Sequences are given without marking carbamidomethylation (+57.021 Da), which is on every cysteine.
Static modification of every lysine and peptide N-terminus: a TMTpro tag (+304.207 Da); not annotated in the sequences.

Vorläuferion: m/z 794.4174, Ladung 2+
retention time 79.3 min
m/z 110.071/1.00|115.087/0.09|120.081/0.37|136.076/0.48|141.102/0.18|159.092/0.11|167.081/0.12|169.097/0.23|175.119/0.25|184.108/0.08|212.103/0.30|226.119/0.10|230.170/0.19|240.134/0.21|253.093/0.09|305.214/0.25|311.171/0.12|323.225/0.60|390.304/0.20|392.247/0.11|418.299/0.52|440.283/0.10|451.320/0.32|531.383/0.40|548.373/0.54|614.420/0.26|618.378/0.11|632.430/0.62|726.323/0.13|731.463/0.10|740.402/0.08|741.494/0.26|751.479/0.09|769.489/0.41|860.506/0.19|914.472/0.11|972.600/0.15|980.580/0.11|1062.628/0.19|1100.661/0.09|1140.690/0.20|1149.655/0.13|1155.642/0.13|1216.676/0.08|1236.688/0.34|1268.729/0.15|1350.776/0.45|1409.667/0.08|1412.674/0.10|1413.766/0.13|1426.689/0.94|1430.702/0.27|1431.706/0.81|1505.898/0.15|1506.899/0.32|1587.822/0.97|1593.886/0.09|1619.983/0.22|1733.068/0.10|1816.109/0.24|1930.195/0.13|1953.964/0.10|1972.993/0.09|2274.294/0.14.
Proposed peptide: SLQTVCSWFR [60%]
Fragment ions: 1587.822 [prec], 120.081 [immonium F], 305.214 [tag ion], 175.119 [y1], 392.247 [b1], 159.092 [immonium W]

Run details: In terms of species, the sample is from Rattus norvegicus. Recorded for this sample: material: hippocampus; time: young adult (8 weeks old at start); tmt mix: ethanol gavage and water gavage rats; fraction: 17. Proteins were subjected to digestion with trypsin. Spectra were acquired on Q Exactive HF.